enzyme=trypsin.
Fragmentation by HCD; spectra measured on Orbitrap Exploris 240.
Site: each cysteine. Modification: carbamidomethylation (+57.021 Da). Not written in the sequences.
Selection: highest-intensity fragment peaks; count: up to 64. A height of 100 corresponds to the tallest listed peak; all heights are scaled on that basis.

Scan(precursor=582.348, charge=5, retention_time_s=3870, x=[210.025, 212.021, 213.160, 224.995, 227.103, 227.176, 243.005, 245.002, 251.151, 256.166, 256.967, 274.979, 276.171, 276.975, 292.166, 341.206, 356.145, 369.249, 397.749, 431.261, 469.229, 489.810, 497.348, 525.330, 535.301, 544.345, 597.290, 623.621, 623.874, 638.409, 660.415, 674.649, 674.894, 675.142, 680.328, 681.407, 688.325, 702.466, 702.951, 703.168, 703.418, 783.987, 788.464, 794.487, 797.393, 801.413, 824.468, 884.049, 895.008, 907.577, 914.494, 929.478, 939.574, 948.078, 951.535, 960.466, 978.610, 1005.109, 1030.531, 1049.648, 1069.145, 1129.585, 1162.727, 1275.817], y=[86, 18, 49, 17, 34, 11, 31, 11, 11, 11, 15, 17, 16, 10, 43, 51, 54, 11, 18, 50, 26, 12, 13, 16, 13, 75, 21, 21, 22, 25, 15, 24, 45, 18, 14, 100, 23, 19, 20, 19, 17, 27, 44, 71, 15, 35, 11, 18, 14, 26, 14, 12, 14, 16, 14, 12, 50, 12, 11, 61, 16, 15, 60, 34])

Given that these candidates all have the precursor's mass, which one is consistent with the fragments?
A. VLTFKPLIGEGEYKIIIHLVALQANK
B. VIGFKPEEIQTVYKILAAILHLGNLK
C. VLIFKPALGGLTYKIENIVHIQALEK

Which one? B, VIGFKPEEIQTVYKILAAILHLGNLK. For the b and y ions, the match counts are 1 for A, 21 for B and 1 for C.

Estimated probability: 99%
Explained peaks: b_2 at 213.16 | int PE at 227.10 | int IL at 227.18 | int LH at 251.15 | int LAA at 256.17 | int FK at 276.17 | int YK at 292.17 | y_6^2+ at 341.21 | int PEE at 356.15 | int ILAA at 369.25 | y_7^2+ at 397.75 | y_4 at 431.26 | int PEEI at 469.23 | y_9^2+ at 489.81 | y_10^2+ at 525.33 | y_5 at 544.35 | int PEEIQ at 597.29 | y_12^2+ at 638.41 | y_6 at 681.41 | y_13^2+ at 702.47 | y_14^2+ at 783.99 | y_21^3+ at 788.46 | y_7 at 794.49 | y_16^2+ at 884.05 | y_8 at 907.58 | y_17-NH3^2+ at 939.57 | y_17^2+ at 948.08 | y_9 at 978.61 | y_10 at 1049.65 | y_19^2+ at 1069.15 | y_11 at 1162.73 | y_12 at 1275.82